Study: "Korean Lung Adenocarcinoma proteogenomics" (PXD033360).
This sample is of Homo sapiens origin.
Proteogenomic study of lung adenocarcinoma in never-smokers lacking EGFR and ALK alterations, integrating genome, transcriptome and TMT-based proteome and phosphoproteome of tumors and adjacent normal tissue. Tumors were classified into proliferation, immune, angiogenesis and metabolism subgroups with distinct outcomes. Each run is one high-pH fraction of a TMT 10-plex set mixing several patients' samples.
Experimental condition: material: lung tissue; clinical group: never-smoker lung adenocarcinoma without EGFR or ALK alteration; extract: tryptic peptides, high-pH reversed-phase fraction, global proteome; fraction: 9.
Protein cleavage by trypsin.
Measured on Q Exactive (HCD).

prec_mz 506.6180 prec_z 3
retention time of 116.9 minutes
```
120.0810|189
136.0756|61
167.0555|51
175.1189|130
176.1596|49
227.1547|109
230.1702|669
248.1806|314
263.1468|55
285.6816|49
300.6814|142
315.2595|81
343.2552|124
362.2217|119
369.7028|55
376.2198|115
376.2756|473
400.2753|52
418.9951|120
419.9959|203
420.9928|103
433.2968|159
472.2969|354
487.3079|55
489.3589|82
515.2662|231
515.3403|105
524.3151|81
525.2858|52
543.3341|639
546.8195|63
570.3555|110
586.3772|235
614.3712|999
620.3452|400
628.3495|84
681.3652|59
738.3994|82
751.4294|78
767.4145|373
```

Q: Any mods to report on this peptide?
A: Yes. To report: a TMT 6/10/11-plex tag on the N-terminus and a TMT 6/10/11-plex tag on K9.

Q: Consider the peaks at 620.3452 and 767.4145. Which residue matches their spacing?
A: The residue matching the gap of 147.0693 is phenylalanine (F), residue mass 147.0684.

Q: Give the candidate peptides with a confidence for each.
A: (+229.16)-LEAAHFDEK(+229.16) (99%)

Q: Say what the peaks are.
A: y1 = 376.2756 | y3 = 620.3452 | y4 = 767.4145 | b1 = 343.2552 | b2 = 472.2969 | b3 = 543.3341 | b4 = 614.3712 | b5 = 751.4294 | b5^2 = 376.2198 | y2-H2O = 487.3079 | y7-NH3^2 = 515.2662 | a1 = 315.2595 | a3 = 515.3403 | a4 = 586.3772 | Imm-F = 120.0810 | intact tag = 230.1702

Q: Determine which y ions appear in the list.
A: y1, y3 and y4.

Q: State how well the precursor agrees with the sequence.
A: From the calculated m/z, 506.6170, an error of +2.0 ppm follows.